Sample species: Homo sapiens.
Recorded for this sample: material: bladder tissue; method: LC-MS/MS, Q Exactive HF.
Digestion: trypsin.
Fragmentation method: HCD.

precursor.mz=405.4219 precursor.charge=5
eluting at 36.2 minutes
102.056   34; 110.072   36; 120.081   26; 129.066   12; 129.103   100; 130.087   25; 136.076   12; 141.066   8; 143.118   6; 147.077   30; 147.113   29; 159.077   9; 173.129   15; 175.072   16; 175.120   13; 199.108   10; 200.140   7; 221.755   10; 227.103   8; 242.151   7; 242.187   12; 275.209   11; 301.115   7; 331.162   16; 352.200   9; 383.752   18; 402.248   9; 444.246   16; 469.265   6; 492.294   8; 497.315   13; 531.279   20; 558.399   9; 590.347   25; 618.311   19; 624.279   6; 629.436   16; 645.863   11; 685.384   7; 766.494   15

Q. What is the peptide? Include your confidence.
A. SSLKSDPEGENIHAGLLKK
Match probability: 99%

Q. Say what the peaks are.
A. 102.056: imm(E), 110.072: imm(H), 129.066: int(AG), 129.103: y1-H2O, 130.087: y1-NH3, 147.077: a2, 147.113: y1, 175.072: b2, 199.108: int(PE-CO), 227.103: int(PE), 242.151: int(AGL), 242.187: int(LK), 275.209: y2, 301.115: int(GEN), 331.162: int(KSD), 383.752: y7 2+, 444.246: int(LKSD), 469.265: y13 3+, 497.315: y9 2+, 558.399: y5, 590.347: y11 2+, 618.311: b6, 629.436: y6, 645.863: y12-H2O 2+, 766.494: y7

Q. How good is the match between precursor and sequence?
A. Since the calculated m/z is 405.4222, the error works out to -0.7 ppm.

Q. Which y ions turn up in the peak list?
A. y1, y2, y5, y6, y7, y9, y11 and y13.

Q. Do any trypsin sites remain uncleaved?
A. missed=2; after K4 and K18.

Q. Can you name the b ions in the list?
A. b2 and b6.